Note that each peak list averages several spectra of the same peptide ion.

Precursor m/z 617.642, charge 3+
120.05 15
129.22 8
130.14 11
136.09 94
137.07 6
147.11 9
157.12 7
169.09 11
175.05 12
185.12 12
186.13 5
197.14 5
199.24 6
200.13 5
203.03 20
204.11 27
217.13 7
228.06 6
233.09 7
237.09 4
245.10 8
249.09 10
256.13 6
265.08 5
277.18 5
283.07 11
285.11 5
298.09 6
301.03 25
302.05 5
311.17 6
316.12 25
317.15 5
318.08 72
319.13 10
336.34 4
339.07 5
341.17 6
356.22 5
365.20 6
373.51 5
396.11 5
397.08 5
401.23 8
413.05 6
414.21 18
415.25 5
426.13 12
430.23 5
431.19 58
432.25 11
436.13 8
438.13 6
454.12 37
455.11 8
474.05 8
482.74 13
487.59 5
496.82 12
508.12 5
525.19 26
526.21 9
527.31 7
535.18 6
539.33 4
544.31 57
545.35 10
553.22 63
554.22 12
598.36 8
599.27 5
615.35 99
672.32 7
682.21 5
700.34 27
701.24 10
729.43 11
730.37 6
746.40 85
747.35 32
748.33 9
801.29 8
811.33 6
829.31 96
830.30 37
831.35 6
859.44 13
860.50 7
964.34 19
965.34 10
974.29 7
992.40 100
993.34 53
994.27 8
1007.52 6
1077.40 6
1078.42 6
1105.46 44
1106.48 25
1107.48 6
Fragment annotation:
ion	m/z
y1	147.11
y2	204.11
y3	318.08
y4	431.19
y5	544.31
y6	615.35
y7	746.40
y8	859.44
y8^2+	430.23
b5	454.12
b7	700.34
b8	829.31
b9	992.40
b9^2+	496.82
b10	1105.46
y1-NH3	130.14
y3-NH3	301.03
y4-NH3	414.21
y6-NH3	598.36
y7-NH3	729.43
b5-H2O	436.13
b6-H2O	535.18
b7-H2O	682.21
a5	426.13
a6	525.19
a7	672.32
b6 or b10^2+	553.22
imm. F	120.05
imm. Y	136.09
y4 13C	432.25
b5 13C	455.11
y5 13C	545.35
b7 13C	701.24
y7-NH3 13C	730.37
y7 13C	747.35
b8 13C	830.30
y8 13C	860.50
b9 13C	993.34
b10 13C	1106.48
Peptide call: DGGSHVFEYLMALLNGK [confident, 99%]
Modifications: none
Molecular formula: C83H127N21O25S
Monoisotopic mass: 1849.9033 Da
Share of listed intensity explained: 73%
Bond coverage: 11 of 16
Residues the ladder does not order: D1-H5, V6-F7

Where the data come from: organism=Zea mays. The experiment used HCD for fragmentation. Fragments were measured at unit resolution, so match them within 0.5 m/z.